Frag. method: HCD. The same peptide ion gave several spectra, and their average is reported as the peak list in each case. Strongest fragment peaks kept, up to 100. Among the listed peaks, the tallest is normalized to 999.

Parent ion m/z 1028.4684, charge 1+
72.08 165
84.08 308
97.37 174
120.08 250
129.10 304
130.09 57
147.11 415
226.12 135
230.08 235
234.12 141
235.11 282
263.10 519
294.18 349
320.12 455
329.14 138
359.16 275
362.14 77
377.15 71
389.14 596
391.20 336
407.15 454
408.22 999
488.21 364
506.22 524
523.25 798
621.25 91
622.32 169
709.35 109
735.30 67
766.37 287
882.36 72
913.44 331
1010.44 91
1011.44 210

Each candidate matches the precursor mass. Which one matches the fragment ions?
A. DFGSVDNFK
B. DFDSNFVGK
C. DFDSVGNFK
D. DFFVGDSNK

Answer: A
Match counts for b and y ions: 15 for A, 5 for B, 9 for C and 5 for D.

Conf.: 99%
Fragment assignments: [(408.22, "y3"), (523.25, "y4"), (389.14, "b4-H2O"), (506.22, "b5"), (263.10, "b2"), (320.12, "b3"), (407.15, "b4"), (147.11, "y1"), (488.21, "b5-H2O"), (294.18, "y2"), (391.20, "internal FGSV"), (913.44, "y8"), (84.08, "immonium K-NH3"), (129.10, "y1-H2O"), (766.37, "y7"), (235.11, "a2"), (359.16, "internal GSVD"), (120.08, "immonium F"), (230.08, "internal DN"), (1011.44, "precursor-NH3"), (622.32, "y5"), (72.08, "immonium V"), (329.14, "internal VDN"), (709.35, "y6"), (621.25, "b6"), (882.36, "b8"), (377.15, "internal DNF"), (735.30, "b7")]